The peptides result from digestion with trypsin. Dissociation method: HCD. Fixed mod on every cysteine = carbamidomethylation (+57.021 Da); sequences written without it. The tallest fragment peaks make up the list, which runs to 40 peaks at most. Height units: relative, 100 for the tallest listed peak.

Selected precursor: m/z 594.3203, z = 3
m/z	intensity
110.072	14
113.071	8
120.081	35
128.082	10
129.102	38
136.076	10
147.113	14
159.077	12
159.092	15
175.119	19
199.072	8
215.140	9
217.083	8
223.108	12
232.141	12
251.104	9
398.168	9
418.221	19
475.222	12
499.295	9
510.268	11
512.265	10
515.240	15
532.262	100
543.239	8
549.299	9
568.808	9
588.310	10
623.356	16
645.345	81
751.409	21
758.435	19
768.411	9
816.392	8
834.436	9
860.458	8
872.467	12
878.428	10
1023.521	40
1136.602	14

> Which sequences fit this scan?
ASTLHLQTGNLLNWGR (99%)

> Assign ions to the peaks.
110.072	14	imm H
113.071	8	n/a
120.081	35	n/a
128.082	10	n/a
129.102	38	n/a
136.076	10	n/a
147.113	14	n/a
159.077	12	b2+
159.092	15	imm W
175.119	19	y1+
199.072	8	n/a
215.140	9	TL internal
217.083	8	n/a
223.108	12	n/a
232.141	12	y2+
251.104	9	n/a
398.168	9	n/a
418.221	19	y3+
475.222	12	n/a
499.295	9	n/a
510.268	11	b5+
512.265	10	b10++
515.240	15	y4-NH3+
532.262	100	y4+
543.239	8	n/a
549.299	9	n/a
568.808	9	b11++
588.310	10	precursor-H2O+++
623.356	16	b6+
645.345	81	y5+
751.409	21	b7+
758.435	19	y6+
768.411	9	n/a
816.392	8	n/a
834.436	9	b8-H2O+
860.458	8	n/a
872.467	12	y7+
878.428	10	n/a
1023.521	40	b10+
1136.602	14	b11+